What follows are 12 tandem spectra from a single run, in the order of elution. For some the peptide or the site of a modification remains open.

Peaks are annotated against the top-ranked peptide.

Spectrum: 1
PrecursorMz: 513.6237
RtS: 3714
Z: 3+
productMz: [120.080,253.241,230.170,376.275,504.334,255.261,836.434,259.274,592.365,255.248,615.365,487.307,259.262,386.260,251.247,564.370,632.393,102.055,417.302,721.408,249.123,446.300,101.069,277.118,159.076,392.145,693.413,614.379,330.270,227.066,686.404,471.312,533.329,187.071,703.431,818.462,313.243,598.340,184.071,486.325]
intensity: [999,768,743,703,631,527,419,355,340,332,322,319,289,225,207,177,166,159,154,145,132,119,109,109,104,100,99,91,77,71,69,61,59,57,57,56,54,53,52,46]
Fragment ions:
376.275	y1 +K[TMT6plex]
504.334	y2 +Q
632.393	y3 +Q
703.431	y4 +A
818.462	y5 +D
721.408	b4
836.434	b5 +D
486.325	y2-H2O
487.307	y2-NH3
614.379	y3-H2O
615.365	y3-NH3
686.404	y4-NH3
693.413	a4
101.069	immonium Q
230.170	cleaved tag
Peptide candidates:
  [TMT6plex]-QYSLDAQQK[TMT6plex], good
Bonds covered: 5 of 8
Measured neutral mass: 1537.849 Da

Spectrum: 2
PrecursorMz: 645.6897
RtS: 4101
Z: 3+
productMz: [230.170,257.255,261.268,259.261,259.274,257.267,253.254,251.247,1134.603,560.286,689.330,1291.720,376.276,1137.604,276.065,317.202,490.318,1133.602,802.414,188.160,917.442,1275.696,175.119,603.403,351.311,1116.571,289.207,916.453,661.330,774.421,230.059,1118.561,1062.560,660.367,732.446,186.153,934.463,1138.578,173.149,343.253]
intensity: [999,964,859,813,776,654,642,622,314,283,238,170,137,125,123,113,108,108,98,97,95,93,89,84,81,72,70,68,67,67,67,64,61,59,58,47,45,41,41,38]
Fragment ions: no ion series assigned
Peptide candidates: no peptide assigned
Measured neutral mass: 1934.047 Da

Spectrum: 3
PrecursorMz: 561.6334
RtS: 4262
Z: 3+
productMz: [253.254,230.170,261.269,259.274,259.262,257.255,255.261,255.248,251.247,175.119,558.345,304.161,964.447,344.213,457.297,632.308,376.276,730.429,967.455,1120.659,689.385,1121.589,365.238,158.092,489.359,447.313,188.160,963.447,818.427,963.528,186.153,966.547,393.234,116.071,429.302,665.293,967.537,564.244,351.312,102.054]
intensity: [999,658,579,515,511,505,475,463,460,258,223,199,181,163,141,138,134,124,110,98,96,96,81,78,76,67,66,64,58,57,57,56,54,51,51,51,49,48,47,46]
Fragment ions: no ion series assigned
Peptide candidates: no confident match
Measured neutral mass: 1681.878 Da

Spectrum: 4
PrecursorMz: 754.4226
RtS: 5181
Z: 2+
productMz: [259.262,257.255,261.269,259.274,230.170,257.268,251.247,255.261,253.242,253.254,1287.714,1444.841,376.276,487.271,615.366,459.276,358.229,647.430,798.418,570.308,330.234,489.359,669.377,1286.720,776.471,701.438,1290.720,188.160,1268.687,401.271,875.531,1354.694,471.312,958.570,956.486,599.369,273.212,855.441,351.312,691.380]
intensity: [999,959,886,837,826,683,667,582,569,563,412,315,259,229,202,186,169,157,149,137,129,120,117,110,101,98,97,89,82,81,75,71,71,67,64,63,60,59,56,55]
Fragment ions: no ion series assigned
Peptide candidates: unassigned
Measured neutral mass: 1506.831 Da

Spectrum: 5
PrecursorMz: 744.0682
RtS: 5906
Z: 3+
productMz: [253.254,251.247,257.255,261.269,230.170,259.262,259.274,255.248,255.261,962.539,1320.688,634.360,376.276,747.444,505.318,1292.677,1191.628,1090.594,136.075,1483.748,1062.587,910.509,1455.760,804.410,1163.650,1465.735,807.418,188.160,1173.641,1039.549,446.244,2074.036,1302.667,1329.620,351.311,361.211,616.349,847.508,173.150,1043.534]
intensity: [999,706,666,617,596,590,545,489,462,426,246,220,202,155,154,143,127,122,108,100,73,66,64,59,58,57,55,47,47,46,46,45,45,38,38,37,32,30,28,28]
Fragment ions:
376.276	y1 +K[TMT6plex]
505.318	y2 +E
634.360	y3 +E
747.444	y4 +I
1483.748	b8
616.349	y3-H2O
1465.735	b8-H2O
1455.760	a8
136.075	immonium Y
230.170	cleaved tag
Peptide candidates:
  [TMT6plex]-M[Oxidation]YDVEQK[TMT6plex]DIEEK[TMT6plex], fair
Measured neutral mass: 2229.183 Da

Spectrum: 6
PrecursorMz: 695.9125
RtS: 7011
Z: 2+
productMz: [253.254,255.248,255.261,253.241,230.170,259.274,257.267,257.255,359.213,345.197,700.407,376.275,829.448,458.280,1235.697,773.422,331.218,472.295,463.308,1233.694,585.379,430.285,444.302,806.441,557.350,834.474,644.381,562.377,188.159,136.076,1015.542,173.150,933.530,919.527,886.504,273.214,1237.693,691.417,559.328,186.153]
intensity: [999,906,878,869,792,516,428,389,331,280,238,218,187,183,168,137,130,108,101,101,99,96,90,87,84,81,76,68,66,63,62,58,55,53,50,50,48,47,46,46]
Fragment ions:
376.275	y1 +K[TMT6plex]
834.474	y5
933.530	y6 +V
458.280	b2 +[TMT6plex]-LD
557.350	b3 +V
644.381	b4 +S
773.422	b5 +E
886.504	b6 +I
1015.542	b7 +E
430.285	a2
230.170	cleaved tag
Peptide candidates:
  [TMT6plex]-LDVSEIEK[TMT6plex], good
Bonds covered: 6 of 7
Measured neutral mass: 1389.810 Da

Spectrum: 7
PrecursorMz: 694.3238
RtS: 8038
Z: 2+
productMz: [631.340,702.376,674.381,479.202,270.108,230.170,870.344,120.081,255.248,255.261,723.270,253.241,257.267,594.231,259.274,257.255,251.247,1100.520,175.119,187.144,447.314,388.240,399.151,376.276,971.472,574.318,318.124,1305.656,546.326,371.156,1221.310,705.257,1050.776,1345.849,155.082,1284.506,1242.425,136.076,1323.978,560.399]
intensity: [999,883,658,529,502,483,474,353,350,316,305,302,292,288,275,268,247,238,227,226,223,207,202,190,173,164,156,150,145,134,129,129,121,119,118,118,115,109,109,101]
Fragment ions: no ion series assigned
Peptide candidates: unknown
Measured neutral mass: 1386.633 Da
Part of the spectrum fits: [TMT6plex]-GTWGAPGDELFEDGSC[Carbamidomethyl]R/3 at m/z 694.98, with y1 175.119, b2 388.240, y4 479.202, b3 574.318, y5 594.231, b4 631.340, b5 702.376, y6 723.270, y7 870.344, b8 971.472, b9 1100.520

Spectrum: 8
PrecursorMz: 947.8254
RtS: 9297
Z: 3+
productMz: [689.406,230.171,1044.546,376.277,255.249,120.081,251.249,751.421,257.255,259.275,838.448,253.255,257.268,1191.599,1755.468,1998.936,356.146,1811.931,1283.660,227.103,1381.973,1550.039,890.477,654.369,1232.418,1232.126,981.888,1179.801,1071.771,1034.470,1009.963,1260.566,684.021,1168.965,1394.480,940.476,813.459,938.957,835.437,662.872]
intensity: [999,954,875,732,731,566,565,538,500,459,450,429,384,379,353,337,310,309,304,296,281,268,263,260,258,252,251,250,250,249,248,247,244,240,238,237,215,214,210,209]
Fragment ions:
376.277	y1 +K[TMT6plex]
654.369	y3 +YD
751.421	y4 +P
838.448	y5 +S
689.406	b5
1044.546	b8 +PEE
356.146	int. PEE
120.081	immonium F
230.171	cleaved tag
Peptide candidates:
  [TMT6plex]-LSGTTPEEFITPDSEGLSPYDK[TMT6plex], good
Bonds covered: 6 of 21
Measured neutral mass: 2840.454 Da

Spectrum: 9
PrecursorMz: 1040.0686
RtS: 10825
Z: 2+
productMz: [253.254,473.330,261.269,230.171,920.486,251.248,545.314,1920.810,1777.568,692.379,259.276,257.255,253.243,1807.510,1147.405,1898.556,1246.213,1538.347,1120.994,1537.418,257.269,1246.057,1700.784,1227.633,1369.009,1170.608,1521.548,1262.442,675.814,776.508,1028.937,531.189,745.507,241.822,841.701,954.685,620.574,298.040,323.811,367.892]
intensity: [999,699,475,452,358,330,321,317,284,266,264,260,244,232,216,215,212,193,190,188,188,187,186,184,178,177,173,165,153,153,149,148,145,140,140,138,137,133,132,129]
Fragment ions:
473.330	y2 +PK[TMT6plex]
545.314	b3 +[TMT6plex]-SID
692.379	b4 +F
920.486	b6 +LD
230.171	cleaved tag
Peptide candidates:
  [TMT6plex]-SIDFLDTVEEDIPK[TMT6plex], tentative
Measured neutral mass: 2078.123 Da

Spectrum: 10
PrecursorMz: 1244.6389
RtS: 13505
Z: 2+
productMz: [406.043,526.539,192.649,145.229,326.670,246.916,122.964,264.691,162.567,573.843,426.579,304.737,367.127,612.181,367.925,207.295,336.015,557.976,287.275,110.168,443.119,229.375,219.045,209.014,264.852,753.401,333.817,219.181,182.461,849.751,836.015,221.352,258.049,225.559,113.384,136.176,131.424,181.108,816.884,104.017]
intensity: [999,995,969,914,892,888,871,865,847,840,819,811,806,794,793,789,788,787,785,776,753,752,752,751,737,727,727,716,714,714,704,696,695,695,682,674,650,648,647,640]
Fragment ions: no ion series assigned
Peptide candidates: unidentified
Measured neutral mass: 2487.263 Da

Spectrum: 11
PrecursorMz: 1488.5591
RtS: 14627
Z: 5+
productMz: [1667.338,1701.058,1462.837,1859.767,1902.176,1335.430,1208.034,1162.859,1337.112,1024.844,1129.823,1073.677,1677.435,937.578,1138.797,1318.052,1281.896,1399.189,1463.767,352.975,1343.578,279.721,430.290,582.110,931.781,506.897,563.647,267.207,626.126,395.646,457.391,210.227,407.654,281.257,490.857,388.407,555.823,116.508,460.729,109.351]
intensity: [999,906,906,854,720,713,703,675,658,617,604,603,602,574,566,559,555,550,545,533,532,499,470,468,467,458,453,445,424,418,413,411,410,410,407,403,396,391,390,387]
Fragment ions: no ion series assigned
Peptide candidates: no peptide assigned
Measured neutral mass: 7437.759 Da

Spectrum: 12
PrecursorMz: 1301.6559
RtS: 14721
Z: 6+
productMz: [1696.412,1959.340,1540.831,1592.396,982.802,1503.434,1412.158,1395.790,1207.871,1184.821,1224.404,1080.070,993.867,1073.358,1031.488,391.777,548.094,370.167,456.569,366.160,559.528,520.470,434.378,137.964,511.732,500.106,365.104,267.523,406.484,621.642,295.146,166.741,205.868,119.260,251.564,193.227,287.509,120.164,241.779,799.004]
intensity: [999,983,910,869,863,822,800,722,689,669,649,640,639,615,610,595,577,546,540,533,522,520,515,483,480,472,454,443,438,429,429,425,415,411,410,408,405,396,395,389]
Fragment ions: no ion series assigned
Peptide candidates: no peptide assigned
Measured neutral mass: 7803.892 Da

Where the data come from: Species: Mytilus galloprovincialis. Recorded for this sample: material: oocytes; multiplexed conditions: seawater control, DMSO 1.5 M, ethylene glycol 1.5 M, each cryoprotectant with flash freezing or monitored slow freezing; fraction: 3. Cleaved with trypsin. What were the spectra measured on? LTQ Orbitrap Elite.